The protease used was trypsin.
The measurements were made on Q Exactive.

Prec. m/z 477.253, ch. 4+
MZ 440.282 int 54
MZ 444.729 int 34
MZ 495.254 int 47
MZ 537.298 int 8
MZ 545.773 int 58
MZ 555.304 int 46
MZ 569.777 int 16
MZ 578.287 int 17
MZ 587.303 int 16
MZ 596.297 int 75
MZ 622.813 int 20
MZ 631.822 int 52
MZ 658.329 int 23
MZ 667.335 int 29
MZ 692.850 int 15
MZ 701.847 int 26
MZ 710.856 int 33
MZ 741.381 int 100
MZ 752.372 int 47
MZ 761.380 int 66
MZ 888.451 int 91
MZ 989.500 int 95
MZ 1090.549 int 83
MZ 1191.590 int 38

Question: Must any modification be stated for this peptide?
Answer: No.

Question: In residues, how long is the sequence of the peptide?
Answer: 17 residues in total.

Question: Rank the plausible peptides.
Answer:
1) GITITSAATTTFWDKHR (confident, 99%)

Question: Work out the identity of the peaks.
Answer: {"440.282": "y3", "555.304": "y4", "741.381": "y5", "888.451": "y6", "444.729": "y6^2", "989.500": "y7", "495.254": "y7^2", "1090.549": "y8", "545.773": "y8^2", "1191.590": "y9", "596.297": "y9^2", "631.822": "y10^2", "667.335": "y11^2", "710.856": "y12^2", "761.380": "y13^2", "537.298": "y4-H2O", "587.303": "y9-H2O^2", "622.813": "y10-H2O^2", "658.329": "y11-H2O^2", "701.847": "y12-H2O^2", "752.372": "y13-H2O^2"}

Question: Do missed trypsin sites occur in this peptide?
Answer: 1 skipped, after K15.

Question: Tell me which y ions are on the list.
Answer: y3, y4, y5, y6, y7, y8, y9, y10, y11, y12 and y13.